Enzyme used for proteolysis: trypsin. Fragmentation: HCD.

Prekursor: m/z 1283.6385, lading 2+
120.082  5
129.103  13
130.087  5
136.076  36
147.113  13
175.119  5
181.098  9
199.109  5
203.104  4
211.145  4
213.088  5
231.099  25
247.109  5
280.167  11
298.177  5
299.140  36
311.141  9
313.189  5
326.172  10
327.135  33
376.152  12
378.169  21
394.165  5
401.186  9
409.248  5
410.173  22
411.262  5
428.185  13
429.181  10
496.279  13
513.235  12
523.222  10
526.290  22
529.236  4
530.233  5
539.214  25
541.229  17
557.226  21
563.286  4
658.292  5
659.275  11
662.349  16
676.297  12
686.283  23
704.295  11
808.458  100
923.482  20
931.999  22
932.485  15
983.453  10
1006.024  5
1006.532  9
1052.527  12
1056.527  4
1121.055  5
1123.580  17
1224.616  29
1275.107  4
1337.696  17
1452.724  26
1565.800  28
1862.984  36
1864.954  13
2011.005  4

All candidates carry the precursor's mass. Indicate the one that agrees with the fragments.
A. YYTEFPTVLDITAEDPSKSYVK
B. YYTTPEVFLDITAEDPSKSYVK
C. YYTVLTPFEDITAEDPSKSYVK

Which one? A, YYTEFPTVLDITAEDPSKSYVK. Looking at matched b and y ions, we get 17 for A, 14 for B and 12 for C.

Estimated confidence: 0.99
Fragment matches: imm. F = 120.082; y1-H2O = 129.103; y1-NH3 = 130.087; imm. Y = 136.076; y1 = 147.113; int. PT-H2O = 181.098; int. PT = 199.109; int. TE-CO = 203.104; int. DP = 213.088; int. TE = 231.099; int. PTV-H2O = 280.167; int. PTV = 298.177; a2 = 299.140; int. PSK = 313.189; b2 = 327.135; int. YTE-H2O = 376.152; int. TEF = 378.169; int. YTE = 394.165; y3 = 409.248; b3-H2O = 410.173; int. PTVL = 411.262; b3 = 428.185; y4 = 496.279; int. PTVLD = 526.290; b4-H2O = 539.214; int. YTEF = 541.229; b4 = 557.226; int. PSKSY = 563.286; int. PSKSYV = 662.349; a5 = 676.297; b5-H2O = 686.283; b5 = 704.295; y7 = 808.458; y8 = 923.482; y17^2 = 931.999; b8-H2O = 983.453; y9 = 1052.527; y10 = 1123.580; y11 = 1224.616; precursor-NH3^2 = 1275.107; y12 = 1337.696; y13 = 1452.724; y14 = 1565.800; y17 = 1862.984